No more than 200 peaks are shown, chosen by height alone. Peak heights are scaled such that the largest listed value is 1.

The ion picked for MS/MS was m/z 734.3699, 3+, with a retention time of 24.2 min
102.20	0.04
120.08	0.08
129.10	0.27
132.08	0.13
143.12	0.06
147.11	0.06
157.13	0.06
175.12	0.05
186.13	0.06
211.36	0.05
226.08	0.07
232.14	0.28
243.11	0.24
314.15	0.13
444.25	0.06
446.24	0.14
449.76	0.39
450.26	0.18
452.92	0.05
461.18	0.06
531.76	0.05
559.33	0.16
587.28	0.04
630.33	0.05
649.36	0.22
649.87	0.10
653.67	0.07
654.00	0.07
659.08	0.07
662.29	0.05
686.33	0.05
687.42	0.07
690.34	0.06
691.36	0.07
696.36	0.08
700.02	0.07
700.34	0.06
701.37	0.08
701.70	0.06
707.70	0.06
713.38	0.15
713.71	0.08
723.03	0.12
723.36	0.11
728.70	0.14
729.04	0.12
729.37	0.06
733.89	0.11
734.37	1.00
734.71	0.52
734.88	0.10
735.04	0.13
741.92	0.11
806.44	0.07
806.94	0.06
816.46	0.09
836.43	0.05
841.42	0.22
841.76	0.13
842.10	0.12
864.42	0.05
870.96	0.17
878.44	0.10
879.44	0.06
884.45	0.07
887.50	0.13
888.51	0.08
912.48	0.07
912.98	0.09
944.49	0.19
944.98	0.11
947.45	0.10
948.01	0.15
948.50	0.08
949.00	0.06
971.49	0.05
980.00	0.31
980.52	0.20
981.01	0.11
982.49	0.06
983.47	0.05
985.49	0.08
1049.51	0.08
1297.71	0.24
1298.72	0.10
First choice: NQAM[Oxidation]EEGKPEAIAEKIVDGR (almost certain, 99%)
Modifications: oxidation on M4; Precursor error: +3.8 ppm; Bond coverage: 14 of 19; Protein: Elongation factor Ts (tsf, A0A4V0YQI2); Protein positions: 129-148
Fragment annotation: 175.12 is y1 | 186.13 is int(GK) | 226.08 is b2-NH3 | 232.14 is y2 | 243.11 is b2 | 314.15 is b3 | 444.25 is y8²⁺ | 446.24 is y4 | 461.18 is b4 | 559.33 is y5 | 649.36 is y12²⁺ | 653.67 is y18³⁺ | 654.00 is y18³⁺ isotope | 687.42 is y6 | 696.36 is y19³⁺ | 728.70 is prec-NH3³⁺ | 729.04 is prec-NH3³⁺ isotope | 729.37 is prec-NH3³⁺ 2nd isotope | 734.37 is prec³⁺ | 741.92 is y14²⁺ | 806.44 is y15²⁺ | 806.94 is y15²⁺ isotope | 816.46 is y7 | 870.96 is y16²⁺ | 878.44 is b16²⁺ | 887.50 is y8 | 888.51 is y8 isotope | 912.48 is y17-CH4SO²⁺ | 912.98 is y17-CH4SO²⁺ isotope | 944.49 is y17²⁺ | 948.01 is y18-CH4SO²⁺ | 948.50 is y18-CH4SO²⁺ isotope | 949.00 is y18-CH4SO²⁺ 2nd isotope | 971.49 is y18-NH3²⁺ | 980.00 is y18²⁺ | 985.49 is b18²⁺ | 1297.71 is y12 | 1298.72 is y12 isotope

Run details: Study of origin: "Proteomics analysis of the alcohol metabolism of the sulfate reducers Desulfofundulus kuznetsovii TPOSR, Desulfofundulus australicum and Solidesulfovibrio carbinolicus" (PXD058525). Sample details: material: cells; genotype: wild type; treatment: electron donor: ethanol; dose: 20 mM; medium: sulfate basal medium with cobalt and vitamin B12; time: mid-exponential phase. Digestion was done with trypsin. The fragmentation method was HCD, and the measurements were made on Orbitrap Exploris 480.